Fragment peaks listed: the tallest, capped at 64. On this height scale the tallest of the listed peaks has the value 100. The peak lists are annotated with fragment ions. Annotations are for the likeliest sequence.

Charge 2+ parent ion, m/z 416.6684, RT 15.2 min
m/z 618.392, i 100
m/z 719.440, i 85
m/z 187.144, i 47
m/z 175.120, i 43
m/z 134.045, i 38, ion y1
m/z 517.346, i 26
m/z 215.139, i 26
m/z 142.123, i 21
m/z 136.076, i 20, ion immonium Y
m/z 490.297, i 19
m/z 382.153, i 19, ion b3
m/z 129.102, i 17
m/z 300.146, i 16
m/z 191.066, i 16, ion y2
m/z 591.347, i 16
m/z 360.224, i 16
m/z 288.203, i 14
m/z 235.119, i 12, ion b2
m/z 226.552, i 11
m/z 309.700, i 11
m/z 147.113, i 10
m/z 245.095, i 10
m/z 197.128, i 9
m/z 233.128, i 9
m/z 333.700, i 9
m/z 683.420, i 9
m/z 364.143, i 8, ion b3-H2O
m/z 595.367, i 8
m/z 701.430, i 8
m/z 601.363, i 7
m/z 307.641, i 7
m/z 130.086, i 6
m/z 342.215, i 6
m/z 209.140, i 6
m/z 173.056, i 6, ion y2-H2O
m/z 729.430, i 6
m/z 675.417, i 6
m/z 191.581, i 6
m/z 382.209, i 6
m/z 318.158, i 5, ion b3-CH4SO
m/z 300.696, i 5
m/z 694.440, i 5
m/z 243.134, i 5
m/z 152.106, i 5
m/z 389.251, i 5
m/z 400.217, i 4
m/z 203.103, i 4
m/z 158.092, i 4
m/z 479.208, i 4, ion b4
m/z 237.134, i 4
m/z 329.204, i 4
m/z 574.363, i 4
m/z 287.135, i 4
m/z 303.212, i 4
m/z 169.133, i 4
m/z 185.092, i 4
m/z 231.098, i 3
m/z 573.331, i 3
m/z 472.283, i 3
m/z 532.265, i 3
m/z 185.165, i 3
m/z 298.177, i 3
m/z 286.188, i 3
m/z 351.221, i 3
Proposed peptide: HPM[+15.9949]PYGD - almost certain, 98%
Modifications: oxidation on M3 | Chemical formula: C36H49N9O12S | Calculated monoisotopic mass: 831.3221 Da | Bonds covered: 5 of 6 | Precursor neutral mass: 831.322 Da | Cleavage: one end was not made by the enzyme

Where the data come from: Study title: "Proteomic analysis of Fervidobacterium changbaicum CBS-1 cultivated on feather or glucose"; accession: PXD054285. Taxonomy: Fervidobacterium changbaicum. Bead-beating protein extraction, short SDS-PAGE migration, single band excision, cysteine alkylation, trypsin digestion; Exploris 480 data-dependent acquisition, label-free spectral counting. Conditions of this sample: strain: CBS-1; genome: CP026721. Digestion: trypsin. Instrument used: Orbitrap Exploris 480.